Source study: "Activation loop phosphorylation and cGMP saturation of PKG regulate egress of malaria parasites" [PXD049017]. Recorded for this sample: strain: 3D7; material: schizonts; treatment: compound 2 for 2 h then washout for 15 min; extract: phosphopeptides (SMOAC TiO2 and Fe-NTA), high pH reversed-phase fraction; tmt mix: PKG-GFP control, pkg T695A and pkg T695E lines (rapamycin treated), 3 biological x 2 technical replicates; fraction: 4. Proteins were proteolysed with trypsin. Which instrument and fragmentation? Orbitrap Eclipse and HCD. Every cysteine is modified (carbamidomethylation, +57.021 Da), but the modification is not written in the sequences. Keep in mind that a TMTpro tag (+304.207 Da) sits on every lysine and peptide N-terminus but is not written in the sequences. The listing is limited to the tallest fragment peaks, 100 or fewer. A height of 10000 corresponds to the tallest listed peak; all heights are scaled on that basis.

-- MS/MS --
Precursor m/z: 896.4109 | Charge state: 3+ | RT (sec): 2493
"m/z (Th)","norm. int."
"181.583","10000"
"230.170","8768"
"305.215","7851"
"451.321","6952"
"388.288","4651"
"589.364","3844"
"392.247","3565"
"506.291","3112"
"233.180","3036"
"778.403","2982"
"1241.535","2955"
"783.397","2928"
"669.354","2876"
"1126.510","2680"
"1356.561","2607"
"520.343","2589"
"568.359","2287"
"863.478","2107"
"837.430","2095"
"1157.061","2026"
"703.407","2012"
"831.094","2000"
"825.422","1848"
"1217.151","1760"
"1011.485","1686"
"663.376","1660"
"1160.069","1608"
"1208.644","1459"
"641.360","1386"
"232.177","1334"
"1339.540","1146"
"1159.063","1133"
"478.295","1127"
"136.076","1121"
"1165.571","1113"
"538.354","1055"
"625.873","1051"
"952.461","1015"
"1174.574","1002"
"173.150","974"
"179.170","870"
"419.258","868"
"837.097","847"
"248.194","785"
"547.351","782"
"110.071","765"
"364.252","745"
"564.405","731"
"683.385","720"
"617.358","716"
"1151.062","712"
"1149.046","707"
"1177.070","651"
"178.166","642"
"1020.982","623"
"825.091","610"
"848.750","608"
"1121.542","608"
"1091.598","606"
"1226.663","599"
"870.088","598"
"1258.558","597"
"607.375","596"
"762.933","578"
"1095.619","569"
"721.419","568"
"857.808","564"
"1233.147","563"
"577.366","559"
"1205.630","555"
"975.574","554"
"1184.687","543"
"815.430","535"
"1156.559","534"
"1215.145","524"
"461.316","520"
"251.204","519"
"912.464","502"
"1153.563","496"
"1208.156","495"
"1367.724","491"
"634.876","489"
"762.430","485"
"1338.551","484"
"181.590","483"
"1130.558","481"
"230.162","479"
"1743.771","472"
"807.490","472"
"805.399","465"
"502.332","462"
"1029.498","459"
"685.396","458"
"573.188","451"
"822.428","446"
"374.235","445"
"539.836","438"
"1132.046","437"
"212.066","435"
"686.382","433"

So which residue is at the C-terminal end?
It is lysine (K).

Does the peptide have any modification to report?
Yes: phosphorylation on S12 and phosphorylation on S13.

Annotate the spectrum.
451.321 -> y1, 392.247 -> b1, 506.291 -> b2, 669.354 -> b3, 783.397 -> b4, 1011.485 -> b6, 1126.510 -> b7, 1241.535 -> b8, 1356.561 -> b9, 520.343 -> y2-H3PO4, 1338.551 -> b9-H2O, 1339.540 -> b9-NH3, 364.252 -> a1, 478.295 -> a2, 641.360 -> a3, 136.076 -> imm. Y, 305.215 -> cleaved tag

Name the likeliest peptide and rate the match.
{"SNYNNNDDDKNS(+79.97)S(+79.97)K": 0.99}

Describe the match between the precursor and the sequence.
m/z (calc) = 896.4104; error = +0.5 ppm.

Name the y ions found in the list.
y1.

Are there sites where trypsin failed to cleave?
Cleavage did not occur after K10; the total is 1.